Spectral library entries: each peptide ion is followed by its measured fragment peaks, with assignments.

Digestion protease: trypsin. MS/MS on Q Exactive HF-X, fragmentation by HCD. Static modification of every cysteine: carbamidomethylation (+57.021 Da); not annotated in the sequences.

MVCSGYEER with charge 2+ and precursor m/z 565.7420
[
100.0373[3.6]
101.0726[1.6]
102.0567[1.8] (Imm-E)
104.0547[17.8] (Imm-M)
110.0733[3.5]
116.0182[1.6]
117.1040[1.6]
120.0829[6.0]
129.1043[7.5]
130.0884[2.7]
133.0451[22.9] (Imm-C(cam))
136.0778[7.1] (Imm-Y)
147.1145[4.4]
157.0628[3.1]
158.1024[27.9]
165.1046[1.3]
175.1216[13.0] (y(1))
187.1106[2.0]
195.0904[2.2]
203.0517[1.3]
203.1242[100.0] (a(2))
207.1150[4.0]
216.8156[1.7]
220.0778[3.9] (int. CS-CO)
231.1197[22.1] (b(2))
232.1201[1.9]
234.1493[1.4]
235.1234[3.1]
243.0830[1.5]
244.1685[3.3]
248.0738[4.7] (int. CS)
260.1102[3.3] (int. VC)
267.1163[2.6]
287.0854[1.3] (int. CSG-H2O)
300.1417[1.7]
300.9574[2.0]
304.1657[12.1] (y(2))
305.0959[2.0] (int. CSG)
391.1518[6.2] (b(3))
396.1764[2.0]
419.6939[1.8]
433.2144[5.1] (y(3))
441.6814[5.3] (y(7)-H2O²⁺)
450.6859[9.3] (y(7)²⁺)
467.7285[1.5]
468.2210[5.9]
494.2647[1.9]
513.3250[2.7]
514.3255[3.2]
556.7972[1.8]
596.2783[4.9] (y(4))
653.2986[23.2] (y(5))
686.3835[1.7]
701.3132[2.7]
722.3255[1.8] (y(6)-H2O)
740.1764[1.4]
740.3312[44.3] (y(6))
791.3466[1.5]
804.3939[1.9]
809.3563[1.4]
882.3541[3.0] (y(7)-H2O)
883.3383[6.7] (y(7)-NH3)
900.3641[90.3] (y(7))
999.4343[11.9] (y(8))
]
Est. probability: 0.99

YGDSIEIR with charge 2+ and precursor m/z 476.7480
[
110.0732[2.7]
119.0510[5.5]
120.0829[2.1]
123.1189[1.1]
129.1042[4.1]
130.0884[2.4]
136.0777[100.0] (Imm-Y)
147.0461[3.5]
147.1146[3.2]
148.0779[4.8]
155.1202[1.1]
158.0950[2.3] (y(1)-NH3)
159.1146[2.7]
173.1311[1.9] (int. SI-CO)
175.1217[10.0] (y(1))
187.1103[1.1]
187.1473[1.7]
193.1000[8.6] (a(2))
197.1314[1.1]
201.1263[2.1] (int. SI)
202.1104[1.1]
203.0693[1.1] (int. DS)
204.0689[1.5]
215.1430[1.6] (int. IE-CO)
221.0952[11.4] (b(2))
223.1583[2.2]
243.1365[1.3] (int. IE)
251.1532[1.8]
260.0914[1.0] (int. GDS)
264.1381[1.2]
271.1795[2.1] (y(2)-NH3)
276.1608[1.1]
288.2071[16.2] (y(2))
300.9306[1.6]
316.1634[1.0]
330.1708[1.1] (int. SIE)
334.7319[1.1]
336.1230[5.2] (b(3))
346.2289[1.6]
364.2395[2.2]
400.2256[1.1] (y(3)-NH3)
405.1441[1.7] (b(4)-H2O)
417.2518[11.3] (y(3))
442.2173[1.2]
459.2399[1.3]
460.2191[2.1]
468.2385[1.9] (precursor-NH3²⁺)
530.3369[8.2] (y(4))
585.3816[1.1]
594.3785[1.1]
617.3707[21.7] (y(5))
681.2688[1.2]
714.3912[1.6] (y(6)-H2O)
732.3985[22.0] (y(6))
765.4095[1.6]
771.4109[3.9] (y(7)-H2O)
789.4211[44.7] (y(7))
]
Est. probability: 0.99

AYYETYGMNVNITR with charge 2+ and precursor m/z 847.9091
[
103.0406[10.6]
133.0878[14.6]
136.0776[88.3] (Imm-Y)
166.0520[13.5]
175.1213[21.7] (y(1))
183.0790[46.6]
187.0738[14.1]
200.1057[71.0]
207.1156[37.1] (a(2))
235.1107[37.4] (b(2))
244.0961[14.4]
258.1124[20.0]
265.1220[11.2]
276.1705[18.9] (y(2))
293.1163[28.8]
298.1069[17.7]
300.9444[12.2]
302.1380[13.0]
315.1343[55.4]
327.1350[16.2]
341.1505[9.3]
357.1241[43.6]
369.1448[20.5]
373.2201[11.0]
376.1548[14.1] (int. YET-H2O)
386.1731[16.7]
393.2293[11.0]
394.1670[14.8] (int. YET)
398.1730[16.5] (b(3))
401.2107[13.8]
437.0918[12.9]
455.1023[100.0]
499.2240[9.3]
503.3008[16.9] (y(4))
566.2704[11.6]
665.3395[10.8]
683.3543[10.2]
696.3425[15.1]
716.4136[23.8] (y(6))
722.8555[17.4]
771.8431[8.8]
772.3780[12.2]
815.9025[21.7]
829.4457[12.0] (y(7)-H2O)
833.4050[11.1]
838.4473[15.1]
851.4252[16.8]
864.8936[9.0]
886.9415[16.6]
904.4786[89.1] (y(8))
916.4377[12.7]
935.9471[9.1]
944.4543[32.1]
953.0101[12.1]
1044.5022[24.6]
1048.5093[11.1]
1067.5450[58.0] (y(9))
1131.5317[38.6]
1168.5922[48.5] (y(10))
1177.6157[17.8]
1230.6011[23.3]
1297.6359[26.6] (y(11))
1444.6992[10.1]
1460.7006[11.4] (y(12))
]
Est. probability: 0.99

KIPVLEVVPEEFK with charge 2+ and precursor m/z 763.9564
[
110.0731[9.3]
120.0828[10.1] (Imm-F)
129.1043[77.9] (y(1)-H2O)
130.0885[7.5] (y(1)-NH3)
147.1150[17.6] (y(1))
155.0839[16.2]
155.1200[10.7]
157.1358[15.8]
169.1361[23.4]
183.1155[12.7]
185.1312[23.1]
197.1315[26.6]
199.1836[21.1]
200.1423[100.0]
227.1788[10.3]
228.1379[21.4]
229.1206[7.1]
231.0644[9.2]
240.1004[8.6]
242.1899[9.6] (b(2))
254.1534[12.2]
261.1607[9.7]
294.1854[8.7] (y(2))
310.2173[11.5]
344.1501[26.3]
348.1930[16.4]
439.2608[10.0]
447.2648[8.2]
454.2726[6.6]
469.2953[10.1]
538.3397[9.2]
539.3398[17.7]
546.3345[8.0]
586.8148[8.7]
606.3073[9.7]
637.4022[9.1]
643.3647[32.2] (y(11)²⁺)
649.3278[31.3] (y(5))
661.3550[8.8]
748.4001[10.6] (y(6))
753.3871[8.0]
759.4114[11.6]
774.4582[13.7]
847.4695[13.4] (y(7))
900.4595[20.6]
905.5018[8.1]
936.5764[22.8]
937.5798[26.6]
962.5004[6.9]
963.5034[11.4]
965.4940[6.7]
974.5613[9.5]
976.5137[12.8] (y(8))
983.5474[7.7]
1007.6158[12.0]
1008.6185[18.1]
1032.0750[28.3]
1056.5480[8.2]
1089.5969[26.8] (y(9))
1107.6848[9.1]
1113.5712[28.1]
1184.6111[13.8]
1220.7715[8.2]
1285.7209[28.3] (y(11))
]
Est. probability: 0.99